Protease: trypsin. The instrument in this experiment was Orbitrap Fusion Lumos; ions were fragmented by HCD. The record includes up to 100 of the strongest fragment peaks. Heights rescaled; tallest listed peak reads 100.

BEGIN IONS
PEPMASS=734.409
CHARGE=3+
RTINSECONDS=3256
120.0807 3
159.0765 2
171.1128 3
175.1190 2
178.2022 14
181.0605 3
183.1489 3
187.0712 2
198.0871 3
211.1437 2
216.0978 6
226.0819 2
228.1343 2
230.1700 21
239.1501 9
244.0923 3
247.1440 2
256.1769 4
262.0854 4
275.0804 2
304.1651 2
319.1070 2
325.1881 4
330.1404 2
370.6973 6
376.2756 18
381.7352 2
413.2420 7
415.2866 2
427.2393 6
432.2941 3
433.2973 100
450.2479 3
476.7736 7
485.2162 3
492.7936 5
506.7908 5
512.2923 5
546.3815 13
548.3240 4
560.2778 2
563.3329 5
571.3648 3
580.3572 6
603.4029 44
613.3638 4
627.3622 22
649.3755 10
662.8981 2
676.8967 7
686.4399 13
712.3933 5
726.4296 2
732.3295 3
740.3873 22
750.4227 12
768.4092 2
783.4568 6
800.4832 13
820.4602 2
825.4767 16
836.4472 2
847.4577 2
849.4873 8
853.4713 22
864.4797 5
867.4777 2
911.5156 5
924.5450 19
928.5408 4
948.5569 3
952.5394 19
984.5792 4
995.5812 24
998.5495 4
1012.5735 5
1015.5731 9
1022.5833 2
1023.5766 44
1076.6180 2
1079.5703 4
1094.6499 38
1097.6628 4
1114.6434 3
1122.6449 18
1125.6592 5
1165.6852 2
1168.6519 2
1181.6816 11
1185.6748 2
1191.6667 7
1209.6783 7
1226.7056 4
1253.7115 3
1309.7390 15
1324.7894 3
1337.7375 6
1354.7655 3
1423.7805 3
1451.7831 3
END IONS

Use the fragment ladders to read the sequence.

Precursor (3+) at m/z 734.409: neutral mass 2200.205 Da.

y ions: C-terminus first, starting mass water plus a proton (19.018):
y1 376.2756: +357.2578 = K(+229.16)
y2 433.2973: +57.0217 = G
y3 546.3815: +113.0842 = L/I
y4 603.4029: +57.0214 = G
y6 864.4797: +261.0768 = a gap that fits C(+57.02) + T, or M(+15.99) + N (order open)
y8 1079.5703: +215.0906 = a gap that fits N + T, or Q + S (order open)
From the final y ion to the whole peptide (MH+): 1121.64 = a gap, left open

Reading from the N-terminal end, the b series starts at a proton (1.007):
b2 256.1769: +255.1696 = a gap that fits R + V (order open)
b? 580.3572: +324.1803 = a gap, left open
b? 740.3873: +160.0301 = C(+57.02)
b? 853.4713: +113.0840 = L/I
b? 952.5394: +99.0681 = V
b? 1023.5766: +71.0372 = A
b? 1122.6449: +99.0683 = V
b? 1209.6783: +87.0334 = S
b? 1337.7375: +128.0592 = Q
b? 1451.7831: +114.0456 = N

From b 1451.7831, y 603.4029 and the neutral mass: 147.03 = M(+15.99)

Together the steps give [255.1696 Da][324.1803 Da]C(+57.02)LVAVSQNM(+15.99)GLGK(+229.16), with each open stretch written as its mass. Mass does not tell L from I, so L stands for either.

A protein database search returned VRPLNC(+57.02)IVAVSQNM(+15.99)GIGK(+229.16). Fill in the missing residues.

The gap of 255.1696 is VR, calculated 255.170.
The gap of 324.1803 is PLN, calculated 324.180.
Calculated mass 2200.202 Da; observed 2200.205 Da.

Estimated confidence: 99%
Peak assignments: 433.2973 y2, 603.4029 y4, 1023.5766 b9, 1094.6499 a10, 995.5812 a9, 853.4713 b7, 740.3873 b6, 230.1700 whole tag, 952.5394 b8, 924.5450 a8, 1122.6449 b10, 376.2756 y1, 825.4767 a7, 1309.7390 a12, 546.3815 y3, 800.4832 y6-CH4SO, 686.4399 y5-CH4SO, 1181.6816 a11, 239.1501 b2-NH3, 1015.5731 y8-CH4SO, 1209.6783 b11, 1191.6667 b11-H2O, 476.7736 b8(2+), 427.2393 b7(2+), 370.6973 b6(2+), 580.3572 b5, 1337.7375 b12, 216.0978 internal SQ, 563.3329 b5-NH3, 864.4797 y6, 512.2923 b9(2+), 712.3933 a6, 262.0854 internal NM(+15.99), 1079.5703 y8, 325.1881 internal PLN, 256.1769 b2, 928.5408 y7-CH4SO, 171.1128 internal VA, 1451.7831 b13, 1423.7805 a13, 120.0807 b2-NH3(2+), 198.0871 internal SQ-H2O, 183.1489 internal PL-CO, 485.2162 internal PLNC(+57.02), 1114.6434 y9-CH4SO, 836.4472 b7-NH3, 211.1437 internal PL, 330.1404 internal SQN, 415.2866 y2-H2O, 228.1343 internal LN, 319.1070 internal NM(+15.99)G, 1185.6748 y10-CH4SO, 847.4577 y6-NH3, 275.0804 internal NC(+57.02)